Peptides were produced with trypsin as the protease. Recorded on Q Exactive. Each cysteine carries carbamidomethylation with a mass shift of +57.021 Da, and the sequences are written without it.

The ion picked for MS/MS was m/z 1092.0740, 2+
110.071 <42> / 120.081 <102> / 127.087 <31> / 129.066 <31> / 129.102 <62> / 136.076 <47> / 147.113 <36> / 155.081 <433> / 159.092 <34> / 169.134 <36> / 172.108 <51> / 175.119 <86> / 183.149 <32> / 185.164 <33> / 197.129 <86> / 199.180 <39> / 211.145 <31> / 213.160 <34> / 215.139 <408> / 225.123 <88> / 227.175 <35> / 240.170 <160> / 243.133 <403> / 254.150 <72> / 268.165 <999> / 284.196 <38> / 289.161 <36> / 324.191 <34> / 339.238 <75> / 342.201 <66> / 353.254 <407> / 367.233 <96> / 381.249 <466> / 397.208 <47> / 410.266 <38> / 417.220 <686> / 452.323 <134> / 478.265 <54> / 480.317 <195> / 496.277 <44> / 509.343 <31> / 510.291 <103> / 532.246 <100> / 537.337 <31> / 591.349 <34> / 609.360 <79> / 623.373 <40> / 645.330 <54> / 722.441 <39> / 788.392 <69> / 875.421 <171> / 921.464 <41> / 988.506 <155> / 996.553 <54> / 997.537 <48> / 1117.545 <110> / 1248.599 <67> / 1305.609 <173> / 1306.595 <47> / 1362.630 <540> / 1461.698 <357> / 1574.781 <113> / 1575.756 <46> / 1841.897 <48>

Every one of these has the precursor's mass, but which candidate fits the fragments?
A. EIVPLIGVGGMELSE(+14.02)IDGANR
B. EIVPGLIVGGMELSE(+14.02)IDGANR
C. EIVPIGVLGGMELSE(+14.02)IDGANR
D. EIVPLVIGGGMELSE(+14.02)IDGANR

Choose B, EIVPGLIVGGMELSE(+14.02)IDGANR.

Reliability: fairly confident, 90%
Ion assignments: int. PG-CO at 127.087; int. GA at 129.066; int. PG at 155.081; int. VP-CO at 169.134; y1 at 175.119; int. IV-CO at 185.164; int. VP at 197.129; int. LI-CO at 199.180; int. IV at 213.160; a2 at 215.139; b2-H2O at 225.123; int. LI at 227.175; b2 at 243.133; int. VPG at 254.150; int. PGL at 268.165; int. GLI at 284.196; y2 at 289.161; b3-H2O at 324.191; b3 at 342.201; int. IVPG at 367.233; int. PGLI at 381.249; y4 at 417.220; b5-H2O at 478.265; int. PGLIV at 480.317; b5 at 496.277; y5 at 532.246; int. PGLIVG at 537.337; b6-H2O at 591.349; b6 at 609.360; y6 at 645.330; b7 at 722.441; y7 at 788.392; y8 at 875.421; y18²⁺ at 921.464; y9 at 988.506; y10 at 1117.545; y11 at 1248.599; y12 at 1305.609; y13 at 1362.630; y14 at 1461.698; y15 at 1574.781